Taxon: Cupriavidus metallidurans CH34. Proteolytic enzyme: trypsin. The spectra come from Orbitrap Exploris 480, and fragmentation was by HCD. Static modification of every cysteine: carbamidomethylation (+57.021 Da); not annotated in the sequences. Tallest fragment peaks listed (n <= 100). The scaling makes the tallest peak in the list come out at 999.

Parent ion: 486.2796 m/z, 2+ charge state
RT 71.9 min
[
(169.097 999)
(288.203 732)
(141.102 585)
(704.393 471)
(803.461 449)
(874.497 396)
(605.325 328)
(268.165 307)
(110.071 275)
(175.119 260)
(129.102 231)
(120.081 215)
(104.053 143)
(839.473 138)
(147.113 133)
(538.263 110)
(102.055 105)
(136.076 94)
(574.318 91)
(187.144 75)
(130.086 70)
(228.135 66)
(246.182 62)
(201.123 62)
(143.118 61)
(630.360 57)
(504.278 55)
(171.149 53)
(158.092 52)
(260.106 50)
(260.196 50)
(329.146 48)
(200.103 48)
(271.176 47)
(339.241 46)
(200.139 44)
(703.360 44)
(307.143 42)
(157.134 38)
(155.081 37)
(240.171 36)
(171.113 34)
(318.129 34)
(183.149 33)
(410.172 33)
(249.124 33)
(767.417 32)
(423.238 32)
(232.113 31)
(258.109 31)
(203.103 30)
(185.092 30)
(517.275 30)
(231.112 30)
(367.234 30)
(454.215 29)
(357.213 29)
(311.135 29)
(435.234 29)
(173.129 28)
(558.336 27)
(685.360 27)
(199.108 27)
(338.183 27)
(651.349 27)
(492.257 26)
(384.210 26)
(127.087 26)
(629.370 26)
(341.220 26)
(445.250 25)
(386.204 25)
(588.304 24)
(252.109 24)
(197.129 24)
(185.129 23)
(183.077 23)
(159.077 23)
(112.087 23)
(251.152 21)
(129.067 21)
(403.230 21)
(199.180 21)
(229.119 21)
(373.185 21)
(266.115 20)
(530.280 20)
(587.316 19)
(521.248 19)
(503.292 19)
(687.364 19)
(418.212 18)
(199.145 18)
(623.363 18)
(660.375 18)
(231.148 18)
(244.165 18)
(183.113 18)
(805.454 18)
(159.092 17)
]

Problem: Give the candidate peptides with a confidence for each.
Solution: PAVVTTDLR
Certainty: almost certain

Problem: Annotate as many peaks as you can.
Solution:
imm. R-NH3: 112.087
a2: 141.102
int. AV-CO: 143.118
y1-NH3: 158.092
b2: 169.097
int. AV: 171.113
int. VV-CO: 171.149
int. VT-CO: 173.129
y1: 175.119
int. VT-H2O: 183.113
int. TT-H2O: 185.092
int. VV: 199.145
int. VT: 201.123
int. TT: 203.103
int. DL: 229.119
a3: 240.171
b3: 268.165
y2-NH3: 271.176
y2: 288.203
int. TTD: 318.129
a4: 339.241
b4: 367.234
y3-NH3: 386.204
y3: 403.230
y4: 504.278
y5-H2O: 587.316
y5-NH3: 588.304
y5: 605.325
y6-NH3: 687.364
y6: 704.393
y7: 803.461
y8: 874.497

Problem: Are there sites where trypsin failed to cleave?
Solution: No, none.

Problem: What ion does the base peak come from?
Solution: m/z 169.097 is identified as b2, representing the first 2 residues (PA), charge 1+.

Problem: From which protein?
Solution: Electron transfer flavoprotein subunit beta (etfB, Q1LQF3), residues 189 to 197.